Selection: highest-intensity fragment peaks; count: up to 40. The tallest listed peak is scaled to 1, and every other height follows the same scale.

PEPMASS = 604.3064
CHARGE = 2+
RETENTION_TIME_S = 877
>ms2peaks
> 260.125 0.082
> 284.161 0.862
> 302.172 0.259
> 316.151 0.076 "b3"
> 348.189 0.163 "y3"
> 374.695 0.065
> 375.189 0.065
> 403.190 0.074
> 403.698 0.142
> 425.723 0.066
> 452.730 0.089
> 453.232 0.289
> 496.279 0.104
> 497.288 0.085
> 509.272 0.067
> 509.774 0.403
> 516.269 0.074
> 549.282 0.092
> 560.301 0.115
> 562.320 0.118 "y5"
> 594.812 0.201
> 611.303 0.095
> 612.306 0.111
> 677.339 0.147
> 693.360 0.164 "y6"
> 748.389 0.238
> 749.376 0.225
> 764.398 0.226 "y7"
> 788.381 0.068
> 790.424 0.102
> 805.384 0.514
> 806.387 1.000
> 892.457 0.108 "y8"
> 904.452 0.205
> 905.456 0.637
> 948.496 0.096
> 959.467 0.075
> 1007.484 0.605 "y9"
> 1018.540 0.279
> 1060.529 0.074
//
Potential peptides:
* TVDQAMTISNK: highly likely, 90%
PTMs: none
Formula: C49H86N14O19S
Mass error: +5.6 ppm
Explained intensity: 17%
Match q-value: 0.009
Protein match: Iron-sulfur cluster assembly scaffold protein IscU (iscU, Q1D2G5)
Protein's organism: Myxococcus xanthus
Likely co-fragmented peptide: STLVGHDTFTK (2+, m/z 603.31): b3 302.172, y4 496.279, y5 611.303, y7 805.384, y8 904.452

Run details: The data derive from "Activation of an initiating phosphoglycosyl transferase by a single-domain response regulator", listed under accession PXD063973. Material from Myxococcus xanthus DK 1622 was analysed. Experimental condition: strain: DK1622 background; material: cells. The peptides result from digestion with trypsin. Instrument: Orbitrap Exploris 480, HCD.